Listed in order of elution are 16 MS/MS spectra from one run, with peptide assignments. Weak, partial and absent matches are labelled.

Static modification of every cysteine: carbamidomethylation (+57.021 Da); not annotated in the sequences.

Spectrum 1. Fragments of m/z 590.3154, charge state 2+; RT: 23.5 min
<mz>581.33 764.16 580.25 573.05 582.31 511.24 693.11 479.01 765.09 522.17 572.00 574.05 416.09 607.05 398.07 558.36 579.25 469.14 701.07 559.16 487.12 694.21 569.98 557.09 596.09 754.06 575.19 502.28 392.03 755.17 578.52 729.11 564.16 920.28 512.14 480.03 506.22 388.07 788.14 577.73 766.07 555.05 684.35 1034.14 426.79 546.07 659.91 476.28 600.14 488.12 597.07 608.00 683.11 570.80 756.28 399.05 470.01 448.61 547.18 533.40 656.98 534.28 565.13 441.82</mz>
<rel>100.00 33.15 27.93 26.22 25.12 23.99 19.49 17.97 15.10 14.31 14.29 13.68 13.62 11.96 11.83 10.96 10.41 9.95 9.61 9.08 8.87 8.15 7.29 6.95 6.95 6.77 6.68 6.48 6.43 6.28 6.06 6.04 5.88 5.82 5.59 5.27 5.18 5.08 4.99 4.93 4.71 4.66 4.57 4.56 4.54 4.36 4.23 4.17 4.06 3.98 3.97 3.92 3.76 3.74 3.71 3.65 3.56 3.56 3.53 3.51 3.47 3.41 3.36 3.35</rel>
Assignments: -
Call: not identified
Neutral mass: 1178.616 Da

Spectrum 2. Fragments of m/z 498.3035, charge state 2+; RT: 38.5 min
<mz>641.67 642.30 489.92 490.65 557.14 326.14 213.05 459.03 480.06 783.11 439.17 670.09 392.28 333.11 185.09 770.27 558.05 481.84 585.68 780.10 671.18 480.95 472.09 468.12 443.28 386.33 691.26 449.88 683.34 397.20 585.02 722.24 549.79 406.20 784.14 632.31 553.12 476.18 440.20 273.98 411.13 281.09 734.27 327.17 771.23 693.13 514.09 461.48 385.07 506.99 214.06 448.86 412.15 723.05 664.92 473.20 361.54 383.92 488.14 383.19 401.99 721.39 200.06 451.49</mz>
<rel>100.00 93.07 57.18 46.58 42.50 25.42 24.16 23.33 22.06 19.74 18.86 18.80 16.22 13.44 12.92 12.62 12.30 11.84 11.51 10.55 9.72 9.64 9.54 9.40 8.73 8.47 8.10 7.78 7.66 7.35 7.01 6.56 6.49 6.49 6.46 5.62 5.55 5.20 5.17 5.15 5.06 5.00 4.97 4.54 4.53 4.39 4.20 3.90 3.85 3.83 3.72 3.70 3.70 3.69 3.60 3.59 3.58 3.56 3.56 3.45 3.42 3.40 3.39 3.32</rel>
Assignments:
mz,ion
185.09,a2+
213.05,b2+
326.14,b3+
392.28,y8++
439.17,b4+
440.20,b4+ isotope
557.14,y6+
558.05,y6+ isotope
Call: VLILGGGPNR
Chance of being right: 75%
Other contenders: other [25%]
Neutral mass: 994.592 Da

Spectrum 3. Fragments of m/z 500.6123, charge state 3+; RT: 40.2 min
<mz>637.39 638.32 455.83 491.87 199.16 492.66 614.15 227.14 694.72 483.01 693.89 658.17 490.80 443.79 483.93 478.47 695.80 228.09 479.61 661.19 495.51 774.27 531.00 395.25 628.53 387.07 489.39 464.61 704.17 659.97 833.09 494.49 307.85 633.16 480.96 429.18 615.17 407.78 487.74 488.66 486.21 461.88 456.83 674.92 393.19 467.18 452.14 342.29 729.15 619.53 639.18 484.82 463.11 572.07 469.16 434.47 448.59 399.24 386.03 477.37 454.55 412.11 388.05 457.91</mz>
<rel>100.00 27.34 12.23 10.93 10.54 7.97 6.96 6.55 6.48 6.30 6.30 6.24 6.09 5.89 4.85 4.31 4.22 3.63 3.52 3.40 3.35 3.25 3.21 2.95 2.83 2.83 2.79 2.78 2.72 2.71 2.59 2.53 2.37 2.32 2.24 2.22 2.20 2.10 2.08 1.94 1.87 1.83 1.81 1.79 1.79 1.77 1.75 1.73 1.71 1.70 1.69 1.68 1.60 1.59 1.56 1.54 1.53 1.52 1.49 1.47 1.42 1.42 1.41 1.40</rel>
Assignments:
mz,ion
199.16,a2+
227.14,b2+
443.79,b8++
491.87,b9++
531.00,y9++
637.39,y11++
693.89,y12++
Call: LIGRPFSDPELQK
Chance of being right: 75%
Other contenders: other [25%]
Neutral mass: 1498.815 Da

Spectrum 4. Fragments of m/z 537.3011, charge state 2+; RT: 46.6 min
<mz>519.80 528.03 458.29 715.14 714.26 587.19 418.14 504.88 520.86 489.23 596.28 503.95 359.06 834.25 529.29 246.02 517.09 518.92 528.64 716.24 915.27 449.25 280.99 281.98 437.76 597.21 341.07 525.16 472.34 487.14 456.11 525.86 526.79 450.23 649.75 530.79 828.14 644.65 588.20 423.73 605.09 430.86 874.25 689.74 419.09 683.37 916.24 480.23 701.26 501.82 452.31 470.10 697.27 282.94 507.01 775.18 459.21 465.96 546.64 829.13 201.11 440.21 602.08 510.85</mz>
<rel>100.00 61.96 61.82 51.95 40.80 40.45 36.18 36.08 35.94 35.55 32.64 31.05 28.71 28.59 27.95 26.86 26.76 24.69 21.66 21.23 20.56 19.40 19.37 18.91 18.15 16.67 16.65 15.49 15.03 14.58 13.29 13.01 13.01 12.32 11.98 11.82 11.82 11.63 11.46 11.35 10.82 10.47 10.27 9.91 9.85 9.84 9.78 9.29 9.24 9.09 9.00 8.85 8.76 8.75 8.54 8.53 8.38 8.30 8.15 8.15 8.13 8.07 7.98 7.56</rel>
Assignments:
mz,ion
246.02,b3+ or y2+
341.07,y3-H2O+
359.06,y3+
458.29,y9++
472.34,y4+
501.82,y10++
528.03,precursor-H2O++
529.29,y5+
602.08,b7+
697.27,b8-H2O+
715.14,b8+
716.24,b8+ isotope
828.14,b9+ or y8+
915.27,y9+
916.24,y9+ isotope
Call: ASSEGLGLLAR
Chance of being right: 75%
Other contenders: other [25%]
Neutral mass: 1072.588 Da

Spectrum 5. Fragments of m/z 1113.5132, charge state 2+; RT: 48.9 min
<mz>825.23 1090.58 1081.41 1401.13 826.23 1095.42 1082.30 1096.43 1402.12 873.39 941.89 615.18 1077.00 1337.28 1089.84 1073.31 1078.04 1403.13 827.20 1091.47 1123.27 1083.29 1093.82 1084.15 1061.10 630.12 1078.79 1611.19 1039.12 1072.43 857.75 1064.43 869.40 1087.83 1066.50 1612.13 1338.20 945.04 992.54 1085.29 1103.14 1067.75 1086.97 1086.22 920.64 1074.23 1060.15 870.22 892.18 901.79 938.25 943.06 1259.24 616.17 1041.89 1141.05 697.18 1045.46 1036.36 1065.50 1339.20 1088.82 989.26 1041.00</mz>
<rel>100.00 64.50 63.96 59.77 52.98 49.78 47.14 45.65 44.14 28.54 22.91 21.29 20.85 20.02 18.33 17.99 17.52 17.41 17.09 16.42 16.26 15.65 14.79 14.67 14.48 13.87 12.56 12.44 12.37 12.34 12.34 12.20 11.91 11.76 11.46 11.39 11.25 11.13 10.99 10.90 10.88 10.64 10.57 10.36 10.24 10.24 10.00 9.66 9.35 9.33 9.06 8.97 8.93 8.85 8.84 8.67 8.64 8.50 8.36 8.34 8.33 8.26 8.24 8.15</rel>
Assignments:
mz,ion
615.18,y6+
616.17,y6+ isotope
825.23,y8+
826.23,y8+ isotope
938.25,y9+
1103.14,b9+
1123.27,y11+
1401.13,b12+
1402.12,b12+ isotope
Call: HM(+15.99)IEDDCADNAIPLPNVTGK
Chance of being right: 50%
Other contenders: other [50%]
Neutral mass: 2225.012 Da

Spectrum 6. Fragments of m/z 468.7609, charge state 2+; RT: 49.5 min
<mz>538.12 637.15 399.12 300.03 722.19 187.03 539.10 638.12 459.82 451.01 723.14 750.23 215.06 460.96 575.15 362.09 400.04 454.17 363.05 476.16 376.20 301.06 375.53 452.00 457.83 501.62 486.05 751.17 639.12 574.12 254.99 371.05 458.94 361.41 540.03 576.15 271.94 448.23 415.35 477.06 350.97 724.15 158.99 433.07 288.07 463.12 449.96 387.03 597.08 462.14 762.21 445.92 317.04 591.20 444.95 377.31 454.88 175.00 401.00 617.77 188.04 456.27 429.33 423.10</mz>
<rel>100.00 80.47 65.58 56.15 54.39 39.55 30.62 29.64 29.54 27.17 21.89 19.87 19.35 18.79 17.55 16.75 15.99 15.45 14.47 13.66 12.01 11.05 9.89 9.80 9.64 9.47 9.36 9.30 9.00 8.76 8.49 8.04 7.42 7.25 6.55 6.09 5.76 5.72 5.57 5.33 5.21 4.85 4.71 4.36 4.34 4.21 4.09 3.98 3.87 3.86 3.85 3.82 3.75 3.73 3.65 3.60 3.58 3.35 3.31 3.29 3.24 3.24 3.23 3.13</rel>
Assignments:
mz,ion
158.99,a2+
175.00,y1+
187.03,b2+
271.94,a3+
288.07,y2+
300.03,b3+
375.53,y6++
399.12,b4+
400.04,b4+ isotope
433.07,y3-H2O+
451.01,y3+
452.00,y3+ isotope
459.82,precursor-H2O++
486.05,b5+
538.12,y4+
539.10,y4+ isotope
637.15,y5+
638.12,y5+ isotope
750.23,y6+
751.17,y6+ isotope
762.21,b7+
Call: DALVSYLR
Chance of being right: 85%
Other contenders: other [15%]
Calculated mass: 935.5076 Da | Neutral mass: 935.507 Da

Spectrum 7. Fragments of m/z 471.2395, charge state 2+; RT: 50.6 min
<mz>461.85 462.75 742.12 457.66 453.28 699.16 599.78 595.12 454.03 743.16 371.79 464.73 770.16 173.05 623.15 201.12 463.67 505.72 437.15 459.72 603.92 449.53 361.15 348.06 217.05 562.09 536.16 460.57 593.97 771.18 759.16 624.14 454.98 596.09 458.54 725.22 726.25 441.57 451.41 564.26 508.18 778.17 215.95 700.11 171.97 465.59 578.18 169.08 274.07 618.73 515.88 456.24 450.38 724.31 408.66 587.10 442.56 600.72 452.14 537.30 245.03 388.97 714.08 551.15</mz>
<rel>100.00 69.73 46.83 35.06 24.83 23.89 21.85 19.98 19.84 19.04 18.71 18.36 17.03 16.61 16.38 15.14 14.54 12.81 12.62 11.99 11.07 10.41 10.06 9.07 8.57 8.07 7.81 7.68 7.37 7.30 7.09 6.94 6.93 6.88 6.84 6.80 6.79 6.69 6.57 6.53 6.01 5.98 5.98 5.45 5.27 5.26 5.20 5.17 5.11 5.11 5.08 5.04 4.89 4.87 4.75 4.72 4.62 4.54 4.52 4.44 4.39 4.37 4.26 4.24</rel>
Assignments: -
Call: unidentified
Neutral mass: 940.464 Da

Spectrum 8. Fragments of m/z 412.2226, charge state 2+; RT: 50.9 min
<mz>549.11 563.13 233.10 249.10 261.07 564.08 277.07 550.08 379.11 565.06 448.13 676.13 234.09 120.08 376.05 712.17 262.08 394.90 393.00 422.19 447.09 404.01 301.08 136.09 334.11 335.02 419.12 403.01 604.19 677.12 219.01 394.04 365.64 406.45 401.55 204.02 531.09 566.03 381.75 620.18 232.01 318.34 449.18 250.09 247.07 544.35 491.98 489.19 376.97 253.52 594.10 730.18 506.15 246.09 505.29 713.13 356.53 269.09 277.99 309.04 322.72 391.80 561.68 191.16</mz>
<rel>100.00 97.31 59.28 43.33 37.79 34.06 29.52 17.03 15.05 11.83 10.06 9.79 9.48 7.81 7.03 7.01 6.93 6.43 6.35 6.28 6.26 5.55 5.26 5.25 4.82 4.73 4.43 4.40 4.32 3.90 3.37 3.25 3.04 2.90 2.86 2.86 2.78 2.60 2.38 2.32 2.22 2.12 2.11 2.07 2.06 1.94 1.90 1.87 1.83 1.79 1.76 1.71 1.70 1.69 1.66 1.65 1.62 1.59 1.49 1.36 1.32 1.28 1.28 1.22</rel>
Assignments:
mz,ion
204.02,y2+
233.10,a2+
261.07,b2+
335.02,y3+
376.05,b3+
376.97,b3+ isotope
448.13,y4+
449.18,y4+ isotope
489.19,b4+
563.13,y5+
564.08,y5+ isotope
620.18,b5+
676.13,y6+
Call: FLDLMGK
Chance of being right: 85%
Other contenders: other [15%]
Calculated mass: 822.4310 Da | Neutral mass: 822.431 Da

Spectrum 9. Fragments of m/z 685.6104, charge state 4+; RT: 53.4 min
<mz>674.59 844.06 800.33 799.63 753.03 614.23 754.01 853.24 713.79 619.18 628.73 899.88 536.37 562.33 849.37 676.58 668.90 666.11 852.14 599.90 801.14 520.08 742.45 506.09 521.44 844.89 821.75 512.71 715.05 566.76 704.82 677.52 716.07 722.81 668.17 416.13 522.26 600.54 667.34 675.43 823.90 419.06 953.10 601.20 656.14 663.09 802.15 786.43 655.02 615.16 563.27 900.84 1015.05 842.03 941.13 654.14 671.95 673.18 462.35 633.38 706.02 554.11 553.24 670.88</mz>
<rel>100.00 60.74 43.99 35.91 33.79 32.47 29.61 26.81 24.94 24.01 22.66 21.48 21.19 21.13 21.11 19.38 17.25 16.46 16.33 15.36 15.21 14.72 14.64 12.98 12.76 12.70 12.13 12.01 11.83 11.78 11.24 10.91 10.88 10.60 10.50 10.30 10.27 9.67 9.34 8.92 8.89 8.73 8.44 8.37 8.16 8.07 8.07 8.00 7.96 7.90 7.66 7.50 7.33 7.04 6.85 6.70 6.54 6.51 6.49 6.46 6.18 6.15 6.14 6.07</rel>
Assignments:
mz,ion
715.05,b14++
742.45,y14++ or y7-H2O+
800.33,y15++
849.37,y16++ or b16++
899.88,y17++
Call: TGDEKPITVTVDDGIRPNANLSDLAK
Chance of being right: 50%
Other contenders: other [50%]
Neutral mass: 2738.412 Da

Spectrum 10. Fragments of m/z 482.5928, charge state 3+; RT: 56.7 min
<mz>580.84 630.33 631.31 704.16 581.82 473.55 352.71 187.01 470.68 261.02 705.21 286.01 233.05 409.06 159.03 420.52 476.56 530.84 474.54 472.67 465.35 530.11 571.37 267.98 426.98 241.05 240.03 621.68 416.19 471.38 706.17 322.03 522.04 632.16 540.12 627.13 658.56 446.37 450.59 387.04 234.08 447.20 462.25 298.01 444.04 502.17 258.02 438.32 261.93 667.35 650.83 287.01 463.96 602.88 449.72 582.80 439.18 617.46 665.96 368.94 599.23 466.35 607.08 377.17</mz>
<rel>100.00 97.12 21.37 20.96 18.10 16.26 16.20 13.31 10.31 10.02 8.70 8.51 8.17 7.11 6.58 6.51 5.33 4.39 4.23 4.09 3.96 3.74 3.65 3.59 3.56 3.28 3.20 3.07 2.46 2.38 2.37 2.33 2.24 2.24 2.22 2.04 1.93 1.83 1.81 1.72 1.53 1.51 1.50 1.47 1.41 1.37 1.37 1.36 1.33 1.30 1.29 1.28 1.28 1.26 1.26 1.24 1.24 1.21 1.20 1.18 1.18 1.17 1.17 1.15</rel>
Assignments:
mz,ion
159.03,a2+
187.01,b2+
286.01,b3+
416.19,y7++
472.67,y8++
580.84,y10++
630.33,y11++
Call: DAVTDLSLHYLAK
Chance of being right: 95%
Other contenders: -
Calculated mass: 1444.7562 Da | Neutral mass: 1444.757 Da

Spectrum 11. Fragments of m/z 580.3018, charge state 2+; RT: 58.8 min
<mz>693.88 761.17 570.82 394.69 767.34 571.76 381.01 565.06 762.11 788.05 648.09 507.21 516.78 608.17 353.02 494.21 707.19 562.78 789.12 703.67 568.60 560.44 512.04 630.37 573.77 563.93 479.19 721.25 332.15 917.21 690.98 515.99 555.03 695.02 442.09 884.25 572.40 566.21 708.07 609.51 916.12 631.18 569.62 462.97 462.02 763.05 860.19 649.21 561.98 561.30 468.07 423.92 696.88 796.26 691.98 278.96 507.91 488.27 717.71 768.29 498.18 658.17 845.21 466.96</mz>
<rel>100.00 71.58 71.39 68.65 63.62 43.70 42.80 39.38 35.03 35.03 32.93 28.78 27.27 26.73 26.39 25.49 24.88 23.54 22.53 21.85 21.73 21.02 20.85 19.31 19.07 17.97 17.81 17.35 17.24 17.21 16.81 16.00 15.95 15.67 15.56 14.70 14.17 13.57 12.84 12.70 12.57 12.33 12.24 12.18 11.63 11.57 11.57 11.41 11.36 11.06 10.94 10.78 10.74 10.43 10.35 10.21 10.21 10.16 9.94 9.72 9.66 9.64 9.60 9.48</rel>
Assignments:
mz,ion
381.01,b4-H2O+ or y6++
462.02,y3+
494.21,b5-H2O+
512.04,b5+
570.82,precursor-H2O++
648.09,y5+
649.21,y5+ isotope
761.17,y6+
762.11,y6+ isotope
860.19,y7+
884.25,b8+
917.21,y8+
Call: ELGVLADWEK
Chance of being right: 60%
Other contenders: other [40%]
Neutral mass: 1158.589 Da

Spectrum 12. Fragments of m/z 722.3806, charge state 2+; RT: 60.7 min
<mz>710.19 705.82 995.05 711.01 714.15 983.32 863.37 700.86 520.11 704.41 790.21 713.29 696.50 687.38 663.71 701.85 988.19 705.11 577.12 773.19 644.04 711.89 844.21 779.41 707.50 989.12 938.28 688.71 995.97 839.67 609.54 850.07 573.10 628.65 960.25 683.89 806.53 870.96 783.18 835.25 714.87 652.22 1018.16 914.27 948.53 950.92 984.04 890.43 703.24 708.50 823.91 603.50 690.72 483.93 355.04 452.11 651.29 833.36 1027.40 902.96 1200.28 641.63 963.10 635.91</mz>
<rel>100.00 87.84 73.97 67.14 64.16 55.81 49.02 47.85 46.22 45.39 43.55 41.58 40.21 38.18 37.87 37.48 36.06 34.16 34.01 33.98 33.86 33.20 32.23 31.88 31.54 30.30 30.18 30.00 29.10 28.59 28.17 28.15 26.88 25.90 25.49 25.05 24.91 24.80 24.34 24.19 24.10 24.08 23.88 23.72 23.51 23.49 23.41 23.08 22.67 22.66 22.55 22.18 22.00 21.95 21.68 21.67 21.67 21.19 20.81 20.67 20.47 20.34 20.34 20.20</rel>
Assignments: -
Call: not identified
Neutral mass: 1442.747 Da

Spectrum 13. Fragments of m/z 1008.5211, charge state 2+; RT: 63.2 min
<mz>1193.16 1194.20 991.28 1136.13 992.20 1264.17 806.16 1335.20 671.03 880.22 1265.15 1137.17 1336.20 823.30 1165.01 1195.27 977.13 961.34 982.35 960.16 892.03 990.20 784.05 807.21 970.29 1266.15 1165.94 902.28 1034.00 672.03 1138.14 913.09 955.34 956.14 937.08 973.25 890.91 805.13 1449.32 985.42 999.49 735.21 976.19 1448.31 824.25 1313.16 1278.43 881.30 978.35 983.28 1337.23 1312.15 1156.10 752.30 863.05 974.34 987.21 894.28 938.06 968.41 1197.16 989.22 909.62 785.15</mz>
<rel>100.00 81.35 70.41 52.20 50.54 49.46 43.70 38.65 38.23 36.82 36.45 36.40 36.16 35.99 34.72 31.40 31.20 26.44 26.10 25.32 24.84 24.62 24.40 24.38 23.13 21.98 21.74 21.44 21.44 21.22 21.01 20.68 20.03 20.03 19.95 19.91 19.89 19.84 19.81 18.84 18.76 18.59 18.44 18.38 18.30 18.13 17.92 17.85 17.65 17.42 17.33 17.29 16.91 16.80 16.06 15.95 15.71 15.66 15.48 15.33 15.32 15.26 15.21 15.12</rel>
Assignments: -
Call: unidentified
Neutral mass: 2015.028 Da

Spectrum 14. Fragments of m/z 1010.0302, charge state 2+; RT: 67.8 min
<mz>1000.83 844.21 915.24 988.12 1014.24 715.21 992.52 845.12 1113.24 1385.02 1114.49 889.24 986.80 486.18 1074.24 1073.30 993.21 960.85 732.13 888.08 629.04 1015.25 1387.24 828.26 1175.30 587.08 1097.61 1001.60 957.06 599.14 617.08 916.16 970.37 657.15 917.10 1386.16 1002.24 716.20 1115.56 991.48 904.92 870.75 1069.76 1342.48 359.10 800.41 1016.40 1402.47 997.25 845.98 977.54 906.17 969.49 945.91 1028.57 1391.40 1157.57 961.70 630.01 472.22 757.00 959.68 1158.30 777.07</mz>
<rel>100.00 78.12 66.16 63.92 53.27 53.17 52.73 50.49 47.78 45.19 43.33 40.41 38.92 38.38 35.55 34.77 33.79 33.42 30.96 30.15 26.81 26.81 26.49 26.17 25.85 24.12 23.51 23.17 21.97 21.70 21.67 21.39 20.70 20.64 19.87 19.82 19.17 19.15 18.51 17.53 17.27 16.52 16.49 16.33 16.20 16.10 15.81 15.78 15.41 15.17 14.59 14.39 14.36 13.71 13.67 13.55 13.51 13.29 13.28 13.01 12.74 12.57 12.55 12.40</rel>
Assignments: -
Call: no reliable match
Neutral mass: 2018.046 Da

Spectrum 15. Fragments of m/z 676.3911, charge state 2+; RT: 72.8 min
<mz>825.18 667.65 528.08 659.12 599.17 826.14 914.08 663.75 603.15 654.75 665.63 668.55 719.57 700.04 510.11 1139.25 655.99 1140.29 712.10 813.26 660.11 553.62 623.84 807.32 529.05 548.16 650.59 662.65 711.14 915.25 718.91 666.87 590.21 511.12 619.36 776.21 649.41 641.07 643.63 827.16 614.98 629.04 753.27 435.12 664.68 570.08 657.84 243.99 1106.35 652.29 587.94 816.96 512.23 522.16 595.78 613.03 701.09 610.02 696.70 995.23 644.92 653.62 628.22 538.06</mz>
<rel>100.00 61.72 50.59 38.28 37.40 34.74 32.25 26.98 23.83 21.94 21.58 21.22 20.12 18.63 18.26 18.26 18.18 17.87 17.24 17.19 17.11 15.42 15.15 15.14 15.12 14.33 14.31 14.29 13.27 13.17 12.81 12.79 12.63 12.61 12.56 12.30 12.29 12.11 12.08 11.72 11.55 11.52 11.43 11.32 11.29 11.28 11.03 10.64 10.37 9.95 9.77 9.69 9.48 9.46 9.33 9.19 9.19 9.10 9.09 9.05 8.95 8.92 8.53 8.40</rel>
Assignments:
mz,ion
435.12,y3+
528.08,b6+
529.05,b6+ isotope
548.16,y4+
667.65,precursor-H2O++
Call: LVGSNGLYLFLR
Chance of being right: 65%
Other contenders: other [35%]
Neutral mass: 1350.768 Da

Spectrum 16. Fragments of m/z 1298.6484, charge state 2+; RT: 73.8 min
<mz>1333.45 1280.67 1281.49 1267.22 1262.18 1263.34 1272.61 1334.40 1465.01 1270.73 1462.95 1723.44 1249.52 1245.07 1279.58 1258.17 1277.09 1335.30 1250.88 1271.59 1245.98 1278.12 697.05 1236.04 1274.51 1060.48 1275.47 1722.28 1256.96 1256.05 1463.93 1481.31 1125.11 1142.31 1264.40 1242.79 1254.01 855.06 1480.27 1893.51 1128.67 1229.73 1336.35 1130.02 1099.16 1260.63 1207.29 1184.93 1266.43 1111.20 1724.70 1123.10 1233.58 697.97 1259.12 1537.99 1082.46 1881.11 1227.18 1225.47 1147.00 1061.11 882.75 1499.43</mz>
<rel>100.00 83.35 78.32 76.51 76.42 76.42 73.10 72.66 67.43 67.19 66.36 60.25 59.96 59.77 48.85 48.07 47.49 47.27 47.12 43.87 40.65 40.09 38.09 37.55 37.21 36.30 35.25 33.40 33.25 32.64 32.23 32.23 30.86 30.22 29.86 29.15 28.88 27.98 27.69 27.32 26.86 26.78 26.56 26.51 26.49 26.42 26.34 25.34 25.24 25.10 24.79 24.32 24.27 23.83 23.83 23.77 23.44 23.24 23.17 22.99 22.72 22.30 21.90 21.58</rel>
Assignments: -
Call: no reliable match
Neutral mass: 2595.282 Da

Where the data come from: Proteins were cut into peptides with trypsin. Fragment ions were generated by CID. Fragment m/z values are accurate only to about 0.5.